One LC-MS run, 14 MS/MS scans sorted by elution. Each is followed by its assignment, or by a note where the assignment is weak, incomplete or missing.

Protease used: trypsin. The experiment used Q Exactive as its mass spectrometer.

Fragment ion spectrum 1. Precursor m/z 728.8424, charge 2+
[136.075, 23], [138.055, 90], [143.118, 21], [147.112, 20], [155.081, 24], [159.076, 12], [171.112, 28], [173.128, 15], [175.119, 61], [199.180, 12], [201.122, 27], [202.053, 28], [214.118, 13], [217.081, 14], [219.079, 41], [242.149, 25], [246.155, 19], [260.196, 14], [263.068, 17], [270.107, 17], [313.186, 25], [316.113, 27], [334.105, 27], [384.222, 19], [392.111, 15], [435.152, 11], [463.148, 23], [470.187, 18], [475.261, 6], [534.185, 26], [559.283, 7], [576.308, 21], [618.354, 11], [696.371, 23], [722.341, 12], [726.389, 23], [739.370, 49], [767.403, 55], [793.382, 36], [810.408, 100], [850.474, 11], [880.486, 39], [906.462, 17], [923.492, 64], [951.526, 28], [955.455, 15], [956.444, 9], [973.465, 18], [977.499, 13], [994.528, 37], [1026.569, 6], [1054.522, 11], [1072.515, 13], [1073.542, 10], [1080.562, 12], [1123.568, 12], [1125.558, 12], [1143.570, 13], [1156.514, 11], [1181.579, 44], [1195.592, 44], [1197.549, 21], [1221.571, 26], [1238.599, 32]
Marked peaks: y1 +K = 147.112, y6 = 739.370, y8 +AL = 923.492, y9 +A = 994.528, b3 +DEA = 316.113, b4 +M(+15.99) = 463.148, b5 +A = 534.185, y6-NH3 = 722.341, y8-NH3 = 906.462, y9-NH3 = 977.499, b5-CH4SO = 470.187, b8-CH4SO = 810.408, a2 = 217.081, a4 = 435.152, imm Y = 136.075
Leading candidate: DEAM(+15.99)AALRASYDK
Probability: 55%

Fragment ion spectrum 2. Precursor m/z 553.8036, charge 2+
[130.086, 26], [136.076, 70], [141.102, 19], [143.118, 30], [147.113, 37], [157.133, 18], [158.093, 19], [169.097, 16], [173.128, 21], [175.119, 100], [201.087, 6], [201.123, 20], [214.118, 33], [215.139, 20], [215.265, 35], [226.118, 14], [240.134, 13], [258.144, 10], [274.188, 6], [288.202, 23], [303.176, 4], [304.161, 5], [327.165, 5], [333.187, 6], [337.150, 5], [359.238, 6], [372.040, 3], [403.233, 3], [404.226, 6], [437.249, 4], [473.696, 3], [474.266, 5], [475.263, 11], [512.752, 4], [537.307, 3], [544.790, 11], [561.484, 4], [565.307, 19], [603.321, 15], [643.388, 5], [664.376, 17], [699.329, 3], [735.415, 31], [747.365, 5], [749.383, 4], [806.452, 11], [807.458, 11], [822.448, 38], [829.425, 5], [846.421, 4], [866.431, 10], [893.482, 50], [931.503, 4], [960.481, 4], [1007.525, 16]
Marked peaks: y1 +R = 175.119, y2 +V = 274.188, y3 +Y = 437.249, y4 +Q = 565.307, y5 +V = 664.376, y6 +A = 735.415, y7 +S = 822.448, y8 +A = 893.482, y9 +N = 1007.525, b2 +VN = 214.118, y1-NH3 = 158.093, precursor-H2O++ = 544.790, int(SAV-H2O) = 240.134, int(SAV) = 258.144, imm Y = 136.076
Leading candidate: VNASAVQYVR
Probability: 99%
Error: +4.2 ppm | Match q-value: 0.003

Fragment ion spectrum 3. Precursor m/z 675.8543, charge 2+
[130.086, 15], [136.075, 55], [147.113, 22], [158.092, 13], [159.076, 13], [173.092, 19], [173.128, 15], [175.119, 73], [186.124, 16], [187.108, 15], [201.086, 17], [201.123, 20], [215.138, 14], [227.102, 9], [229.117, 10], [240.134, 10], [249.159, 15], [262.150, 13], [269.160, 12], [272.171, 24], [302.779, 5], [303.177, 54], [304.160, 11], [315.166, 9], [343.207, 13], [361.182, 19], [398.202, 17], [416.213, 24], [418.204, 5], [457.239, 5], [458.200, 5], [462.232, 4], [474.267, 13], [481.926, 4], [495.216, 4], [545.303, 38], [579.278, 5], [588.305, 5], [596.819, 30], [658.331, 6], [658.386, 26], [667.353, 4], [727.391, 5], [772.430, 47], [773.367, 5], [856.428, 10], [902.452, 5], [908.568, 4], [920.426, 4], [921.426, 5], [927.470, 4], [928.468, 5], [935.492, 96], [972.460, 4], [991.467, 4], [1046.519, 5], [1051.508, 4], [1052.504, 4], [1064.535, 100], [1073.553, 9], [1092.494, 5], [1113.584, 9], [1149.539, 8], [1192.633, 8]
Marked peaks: y1 +R = 175.119, y2 +E = 304.160, y3 +G = 361.182, y4 +L = 474.267, y5 +A = 545.303, y6 +L = 658.386, y7 +N = 772.430, y8 +Y = 935.492, y9 +E = 1064.535, y10 +K = 1192.633, y10++ = 596.819, b2 +GT = 159.076, b4 +KE = 416.213, b5 +Y = 579.278, y1-NH3 = 158.092, y4-NH3 = 457.239, y9-H2O = 1046.519, y10-NH3++ = 588.305, b3-H2O = 269.160, b4-H2O = 398.202, int(YNLA) = 462.232, imm Y = 136.075
Leading candidate: GTKEYNLALGER
Probability: 99%
Error: +0.1 ppm | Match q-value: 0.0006

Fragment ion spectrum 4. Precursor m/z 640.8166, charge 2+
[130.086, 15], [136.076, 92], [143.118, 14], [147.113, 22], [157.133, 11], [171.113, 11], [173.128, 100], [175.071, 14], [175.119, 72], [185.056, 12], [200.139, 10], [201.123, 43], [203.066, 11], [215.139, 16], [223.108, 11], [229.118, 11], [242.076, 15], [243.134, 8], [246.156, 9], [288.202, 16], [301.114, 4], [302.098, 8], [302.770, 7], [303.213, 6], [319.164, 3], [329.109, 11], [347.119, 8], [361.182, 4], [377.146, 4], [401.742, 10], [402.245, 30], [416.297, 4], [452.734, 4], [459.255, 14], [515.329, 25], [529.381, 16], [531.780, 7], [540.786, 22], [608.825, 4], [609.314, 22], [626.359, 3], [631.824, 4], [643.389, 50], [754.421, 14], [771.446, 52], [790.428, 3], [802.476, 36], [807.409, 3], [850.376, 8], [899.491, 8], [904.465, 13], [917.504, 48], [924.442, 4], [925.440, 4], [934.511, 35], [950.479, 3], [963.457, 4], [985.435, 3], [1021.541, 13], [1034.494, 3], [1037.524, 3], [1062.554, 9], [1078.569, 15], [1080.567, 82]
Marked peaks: y1 +R = 175.119, y2 +I = 288.202, y3 +N = 402.245, y4 +I = 515.329, y5 +Q = 643.389, y6 +Q = 771.446, y7 +Y = 934.511, y8 +S = 1021.541, y9 +G = 1078.569, b2 +DS = 203.066, b4 +GS = 347.119, y5-NH3 = 626.359, y6-NH3 = 754.421, b2-H2O = 185.056, b3-H2O = 242.076, b4-H2O = 329.109, a2 = 175.071, imm Y = 136.076
Leading candidate: DSGSYQQINIR
Probability: 99%
Error: +2.3 ppm | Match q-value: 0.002

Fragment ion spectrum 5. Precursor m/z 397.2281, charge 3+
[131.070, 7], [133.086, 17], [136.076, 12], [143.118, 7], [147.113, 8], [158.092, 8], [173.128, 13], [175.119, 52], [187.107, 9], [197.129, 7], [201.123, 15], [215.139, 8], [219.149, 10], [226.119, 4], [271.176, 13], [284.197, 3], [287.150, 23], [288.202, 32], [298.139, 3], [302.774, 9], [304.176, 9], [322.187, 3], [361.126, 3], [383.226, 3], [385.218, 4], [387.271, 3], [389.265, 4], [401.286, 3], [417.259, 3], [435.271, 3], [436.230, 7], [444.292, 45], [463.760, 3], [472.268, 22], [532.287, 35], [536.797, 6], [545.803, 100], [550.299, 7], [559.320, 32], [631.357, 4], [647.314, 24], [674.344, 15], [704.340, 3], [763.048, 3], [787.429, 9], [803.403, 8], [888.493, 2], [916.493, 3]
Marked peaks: y1 +R = 175.119, y2 +L = 288.202, y3 +V = 387.271, y4 +G = 444.292, y5 +D = 559.320, y6 +D = 674.344, y7 +I = 787.429, y8++ +R = 472.268, y9++ +F = 545.803, b5 = 631.357, b7 +DG = 803.403, y1-NH3 = 158.092, y2-NH3 = 271.176, y8-NH3++ = 463.760, y9-H2O++ = 536.797, a2 = 219.149, int(FR) = 304.176, int(RID) = 385.218, int(FRI) = 417.259, int(FRID) = 532.287
Leading candidate: VFRIDDGVLR
Probability: 99%
Error: +0.8 ppm | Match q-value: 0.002

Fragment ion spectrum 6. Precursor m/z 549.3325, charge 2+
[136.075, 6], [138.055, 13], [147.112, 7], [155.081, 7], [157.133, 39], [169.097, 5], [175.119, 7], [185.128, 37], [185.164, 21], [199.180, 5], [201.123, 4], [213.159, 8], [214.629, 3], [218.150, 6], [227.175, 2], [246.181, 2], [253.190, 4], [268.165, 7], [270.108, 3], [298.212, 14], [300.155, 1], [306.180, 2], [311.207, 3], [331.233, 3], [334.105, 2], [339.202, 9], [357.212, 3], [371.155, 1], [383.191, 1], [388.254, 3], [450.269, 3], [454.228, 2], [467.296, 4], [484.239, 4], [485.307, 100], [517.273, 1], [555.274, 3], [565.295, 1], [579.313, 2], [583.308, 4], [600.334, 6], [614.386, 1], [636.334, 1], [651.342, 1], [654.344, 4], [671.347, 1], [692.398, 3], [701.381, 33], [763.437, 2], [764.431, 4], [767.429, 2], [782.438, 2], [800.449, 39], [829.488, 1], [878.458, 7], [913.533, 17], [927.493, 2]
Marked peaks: y1 +K = 147.112, y2 +A = 218.150, y3 +L = 331.233, y4 +G = 388.254, y5 +P = 485.307, y6 +D = 600.334, y7 +T = 701.381, y8 +V = 800.449, y9 +I = 913.533, b2 +AL = 185.128, b3 +I = 298.212, b8 = 767.429, y2-NH3 = 201.123, y6-NH3 = 583.308, y8-H2O = 782.438, b7-H2O = 692.398, a2 = 157.133, int(PG) = 155.081, int(IV-CO) = 185.164, int(LI-CO) = 199.180, int(IV) = 213.159, int(LI) = 227.175, int(PGL) = 268.165, int(DPG) = 270.108, int(PGLA) = 339.202, int(TDPG) = 371.155, int(DPGL) = 383.191
Leading candidate: ALIVTDPGLAK
Probability: 99%
Error: +1.1 ppm | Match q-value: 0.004

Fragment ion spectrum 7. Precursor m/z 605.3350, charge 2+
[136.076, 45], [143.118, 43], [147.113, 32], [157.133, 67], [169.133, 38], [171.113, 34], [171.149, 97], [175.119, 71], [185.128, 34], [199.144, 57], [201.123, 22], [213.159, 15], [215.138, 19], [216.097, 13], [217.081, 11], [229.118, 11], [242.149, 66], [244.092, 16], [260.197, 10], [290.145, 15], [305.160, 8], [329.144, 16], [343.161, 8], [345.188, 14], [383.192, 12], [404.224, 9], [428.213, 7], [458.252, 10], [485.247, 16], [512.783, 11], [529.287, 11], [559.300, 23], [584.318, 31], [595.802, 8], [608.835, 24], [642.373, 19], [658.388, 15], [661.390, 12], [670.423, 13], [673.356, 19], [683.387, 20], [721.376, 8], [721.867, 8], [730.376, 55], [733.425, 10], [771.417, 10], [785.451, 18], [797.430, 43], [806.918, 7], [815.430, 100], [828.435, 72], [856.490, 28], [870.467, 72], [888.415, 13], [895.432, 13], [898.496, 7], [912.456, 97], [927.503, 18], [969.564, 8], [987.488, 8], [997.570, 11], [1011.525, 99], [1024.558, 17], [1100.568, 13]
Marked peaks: y1 +R = 175.119, y3 +YF = 485.247, y4 +V = 584.318, y5 +V = 683.387, y6 +N = 797.430, y7 +D = 912.456, y8 +V = 1011.525, b2 +VV = 199.144, y2-NH3 = 305.160, y7-NH3 = 895.432, b8-H2O = 870.467, a2 = 171.149, int(VDN) = 329.144, int(VVDN) = 428.213, imm Y = 136.076
Leading candidate: VVVDNVVYFR
Probability: 99%
Error: +0.1 ppm | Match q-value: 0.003

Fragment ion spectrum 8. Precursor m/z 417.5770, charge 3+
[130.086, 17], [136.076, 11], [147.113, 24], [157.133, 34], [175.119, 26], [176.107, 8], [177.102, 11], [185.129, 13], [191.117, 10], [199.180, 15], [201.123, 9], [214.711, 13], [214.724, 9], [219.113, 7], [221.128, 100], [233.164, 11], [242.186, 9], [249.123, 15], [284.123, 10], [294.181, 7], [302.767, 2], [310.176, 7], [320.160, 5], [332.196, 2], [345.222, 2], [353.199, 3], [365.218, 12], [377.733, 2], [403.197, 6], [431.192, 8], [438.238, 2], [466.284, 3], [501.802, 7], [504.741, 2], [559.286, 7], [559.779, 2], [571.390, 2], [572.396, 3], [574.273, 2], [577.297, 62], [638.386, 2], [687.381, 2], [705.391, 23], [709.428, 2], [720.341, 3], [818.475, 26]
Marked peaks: y1 +K = 147.113, y2 +F = 294.181, y3 +A = 365.218, y5 +PD = 577.297, y6 +K = 705.391, y6++ = 353.199, y7 +I = 818.475, y8++ +I = 466.284, y9++ +A = 501.802, b2 +TF = 249.123, b3 +A = 320.160, y1-NH3 = 130.086, y5-H2O = 559.286, y6-H2O = 687.381, a2 = 221.128, int(AI-CO) = 157.133, int(AI) = 185.129, int(FA-CO) = 191.117, int(FA) = 219.113, int(IK) = 242.186, int(PDA) = 284.123, int(FAI) = 332.196, int(PDAF) = 431.192
Leading candidate: TFAIIKPDAFK
Probability: 99%
Error: +1.7 ppm | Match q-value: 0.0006

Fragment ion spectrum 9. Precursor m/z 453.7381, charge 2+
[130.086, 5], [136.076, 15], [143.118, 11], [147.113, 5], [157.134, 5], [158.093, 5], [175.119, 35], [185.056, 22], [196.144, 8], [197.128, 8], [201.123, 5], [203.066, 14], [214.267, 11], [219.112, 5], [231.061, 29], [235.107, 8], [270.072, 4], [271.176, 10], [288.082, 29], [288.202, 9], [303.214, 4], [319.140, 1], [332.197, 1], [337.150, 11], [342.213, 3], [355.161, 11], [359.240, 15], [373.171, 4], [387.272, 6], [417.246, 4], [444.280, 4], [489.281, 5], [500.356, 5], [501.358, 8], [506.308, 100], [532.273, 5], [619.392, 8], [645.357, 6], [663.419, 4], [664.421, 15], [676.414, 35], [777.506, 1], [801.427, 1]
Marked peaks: y1 +R = 175.119, y2 +L = 288.202, y3 +A = 359.240, y4 +F = 506.308, y5 +I = 619.392, y6 +G = 676.414, b2 +DD = 231.061, b3 +G = 288.082, y1-NH3 = 158.093, y2-NH3 = 271.176, y3-NH3 = 342.213, y4-NH3 = 489.281, b3-H2O = 270.072, a2 = 203.066, int(FA) = 219.112, int(IFA) = 332.197
Leading candidate: DDGIFALR
Probability: 95%
Error: +1.1 ppm | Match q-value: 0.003

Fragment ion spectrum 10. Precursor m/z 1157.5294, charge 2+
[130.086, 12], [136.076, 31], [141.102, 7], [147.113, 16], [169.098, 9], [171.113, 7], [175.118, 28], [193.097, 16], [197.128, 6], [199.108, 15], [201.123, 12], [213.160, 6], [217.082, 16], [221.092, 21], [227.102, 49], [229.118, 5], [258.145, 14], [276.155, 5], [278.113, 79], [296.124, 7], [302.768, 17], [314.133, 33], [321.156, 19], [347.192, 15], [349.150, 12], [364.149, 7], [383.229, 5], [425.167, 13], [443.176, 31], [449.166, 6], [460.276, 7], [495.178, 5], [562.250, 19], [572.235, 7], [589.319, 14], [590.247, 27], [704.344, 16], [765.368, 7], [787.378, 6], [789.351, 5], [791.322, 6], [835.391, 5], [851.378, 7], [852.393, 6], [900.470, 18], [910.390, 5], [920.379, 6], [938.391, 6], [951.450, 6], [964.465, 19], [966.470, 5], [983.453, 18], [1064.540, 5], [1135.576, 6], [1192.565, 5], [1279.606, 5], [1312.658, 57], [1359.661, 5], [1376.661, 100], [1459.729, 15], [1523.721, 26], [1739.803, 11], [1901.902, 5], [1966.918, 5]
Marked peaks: y1 +K = 147.113, y2 +E = 276.155, y3 +A = 347.192, y4 +L = 460.276, y5 +E = 589.319, y6 +D = 704.344, y7 +M(+15.99) = 851.378, y8 +L = 964.465, y10 +EV = 1192.565, y11 +S = 1279.606, y12 +P = 1376.661, y13 +F = 1523.721, y15 +SE = 1739.803, y17++ +PE = 983.453, b2 +GY = 221.092, b3 +G = 278.113, b4 +A = 349.150, b8 = 791.322, b9 +F = 938.391, y1-NH3 = 130.086, y2-H2O = 258.145, y7-CH4SO = 787.378, y8-CH4SO = 900.470, y12-CH4SO = 1312.658, y13-CH4SO = 1459.729, y17-CH4SO = 1901.902, y17-CH4SO++ = 951.450, b9-H2O = 920.379, a2 = 193.097, a4 = 321.156, a9 = 910.390, int(AP-CO) = 141.102, int(AP) = 169.098, int(PE-CO) = 199.108, int(EV-CO) = 201.123, int(VL) = 213.160, int(ES) = 217.082, int(PE) = 227.102, int(EV) = 229.118, int(PES-H2O) = 296.124, int(PES) = 314.133, int(SEF) = 364.149, int(PESE) = 443.176, int(PESEF) = 590.247, imm Y = 136.076
Leading candidate: GYGAPESEFPSEVLM(+15.99)DELAEK
Probability: 99%
Error: +3.6 ppm | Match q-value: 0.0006

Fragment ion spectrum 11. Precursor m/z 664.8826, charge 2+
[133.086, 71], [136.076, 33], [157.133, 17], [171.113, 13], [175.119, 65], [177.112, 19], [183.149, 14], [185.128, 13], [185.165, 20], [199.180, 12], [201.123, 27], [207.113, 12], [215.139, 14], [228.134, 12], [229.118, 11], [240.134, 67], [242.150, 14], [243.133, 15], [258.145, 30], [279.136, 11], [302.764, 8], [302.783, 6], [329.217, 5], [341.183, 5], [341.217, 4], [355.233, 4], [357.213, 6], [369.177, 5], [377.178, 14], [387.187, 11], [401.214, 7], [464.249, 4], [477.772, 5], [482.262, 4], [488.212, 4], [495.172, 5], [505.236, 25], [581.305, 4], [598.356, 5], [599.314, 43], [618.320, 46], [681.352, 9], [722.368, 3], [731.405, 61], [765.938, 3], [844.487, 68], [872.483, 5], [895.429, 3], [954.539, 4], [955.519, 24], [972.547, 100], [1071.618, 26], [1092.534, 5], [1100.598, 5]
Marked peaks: y1 +R = 175.119, y3 +SD = 377.178, y4 +Q = 505.236, y5 +L = 618.320, y6 +L = 731.405, y7 +L = 844.487, y8 +Q = 972.547, y9 +V = 1071.618, b3 +GSL = 258.145, b4 +V = 357.213, b6 +QL = 598.356, y4-NH3 = 488.212, y8-H2O = 954.539, y8-NH3 = 955.519, y8-H2O++ = 477.772, b3-H2O = 240.134, a4 = 329.217, int(SL) = 201.123, int(VQ) = 228.134, int(QL) = 242.150, int(LVQ) = 341.217, int(QLL) = 355.233
Leading candidate: GSLVQLLLQSDR
Probability: 99%
Error: +3.5 ppm | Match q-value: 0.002

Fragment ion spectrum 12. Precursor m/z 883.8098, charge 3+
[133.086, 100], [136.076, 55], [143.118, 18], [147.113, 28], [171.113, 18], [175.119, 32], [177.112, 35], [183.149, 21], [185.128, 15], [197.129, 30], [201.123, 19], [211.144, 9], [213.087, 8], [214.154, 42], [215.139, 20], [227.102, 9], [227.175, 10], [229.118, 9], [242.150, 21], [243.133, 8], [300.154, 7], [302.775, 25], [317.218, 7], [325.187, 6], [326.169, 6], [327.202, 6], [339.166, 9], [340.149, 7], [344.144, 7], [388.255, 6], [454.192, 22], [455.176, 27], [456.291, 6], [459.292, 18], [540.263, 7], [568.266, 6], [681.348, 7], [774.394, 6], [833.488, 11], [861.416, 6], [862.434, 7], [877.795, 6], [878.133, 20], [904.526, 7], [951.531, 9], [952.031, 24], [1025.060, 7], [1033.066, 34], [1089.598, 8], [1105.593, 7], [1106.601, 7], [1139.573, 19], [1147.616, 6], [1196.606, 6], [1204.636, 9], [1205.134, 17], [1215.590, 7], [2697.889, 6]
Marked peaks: y1 +K = 147.113, y3 +AV = 317.218, y4 +A = 388.255, y5 +A = 459.292, y8 +FNI = 833.488, y9 +A = 904.526, y11 +SN = 1105.593, y19++ = 951.531, y20++ +Y = 1033.066, y21++ +I = 1089.598, y23++ +DD = 1204.636, b2 +QI = 242.150, b3-H2O = 339.166, b3-NH3 = 340.149, b4-H2O = 454.192, b4-NH3 = 455.176, b5-NH3 = 568.266, a2 = 214.154, precursor-H2O+++ = 877.795, precursor-NH3+++ = 878.133, int(IAAA) = 327.202, int(IDD) = 344.144, imm Y = 136.076, y11 13C = 1106.601, y23++ 13C = 1205.134
Leading candidate: QIDDIYGGRIQTLASNAFNIAAAVK
Probability: 90%
Error: +5.8 ppm | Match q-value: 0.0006

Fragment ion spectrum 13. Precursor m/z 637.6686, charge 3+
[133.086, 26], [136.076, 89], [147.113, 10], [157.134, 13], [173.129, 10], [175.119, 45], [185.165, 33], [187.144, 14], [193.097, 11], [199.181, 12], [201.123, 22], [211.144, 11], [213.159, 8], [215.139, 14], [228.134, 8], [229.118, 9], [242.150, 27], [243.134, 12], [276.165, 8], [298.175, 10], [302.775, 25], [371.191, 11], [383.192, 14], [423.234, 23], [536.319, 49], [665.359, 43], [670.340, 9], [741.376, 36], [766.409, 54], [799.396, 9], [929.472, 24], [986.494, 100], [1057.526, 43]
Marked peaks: y1 +R = 175.119, y2 +T = 276.165, y3 +F = 423.234, y4 +I = 536.319, y5 +E = 665.359, y6 +T = 766.409, y7 +Y = 929.472, y8 +G = 986.494, y9 +A = 1057.526, b2 +IQ = 242.150, b3 +E = 371.191, b6 +GIE = 670.340, b7 +A = 741.376, int(IE-CO) = 215.139, int(IE) = 243.134, imm Y = 136.076
Leading candidate: IQEGIEALAGYTEIFTR
Probability: 99%
Error: +2.8 ppm | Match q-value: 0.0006

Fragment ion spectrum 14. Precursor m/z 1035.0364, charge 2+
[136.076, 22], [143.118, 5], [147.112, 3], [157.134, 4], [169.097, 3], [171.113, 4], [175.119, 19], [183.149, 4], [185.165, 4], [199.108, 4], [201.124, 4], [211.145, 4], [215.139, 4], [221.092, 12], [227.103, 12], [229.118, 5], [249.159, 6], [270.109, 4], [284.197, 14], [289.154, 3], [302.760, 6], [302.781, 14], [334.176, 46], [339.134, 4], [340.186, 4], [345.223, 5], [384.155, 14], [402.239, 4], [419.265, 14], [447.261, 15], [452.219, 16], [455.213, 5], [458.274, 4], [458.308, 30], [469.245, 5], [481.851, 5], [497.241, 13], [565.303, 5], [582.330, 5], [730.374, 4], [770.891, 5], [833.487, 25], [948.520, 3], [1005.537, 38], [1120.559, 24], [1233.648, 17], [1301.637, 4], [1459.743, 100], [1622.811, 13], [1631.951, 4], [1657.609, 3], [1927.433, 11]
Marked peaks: y1 +R = 175.119, y3 +AV = 345.223, y4 +I = 458.308, y7 +FLD = 833.487, y8 +D = 948.520, y9 +G = 1005.537, y10 +D = 1120.559, y11 +L = 1233.648, y13 +PE = 1459.743, y13++ = 730.374, y14 +Y = 1622.811, b2 +YG = 221.092, b3 +I = 334.176, b4 +L = 447.261, a4 = 419.265, int(GI-CO) = 143.118, int(GI) = 171.113, int(PE-CO) = 199.108, int(LD-CO) = 201.124, int(PE) = 227.103, int(LD) = 229.118, int(GIL) = 284.197, int(PEL) = 340.186, int(PELD) = 455.213, imm Y = 136.076
Leading candidate: YGILYPELDGDFLDIAVR
Probability: 99%
Error: +3.2 ppm | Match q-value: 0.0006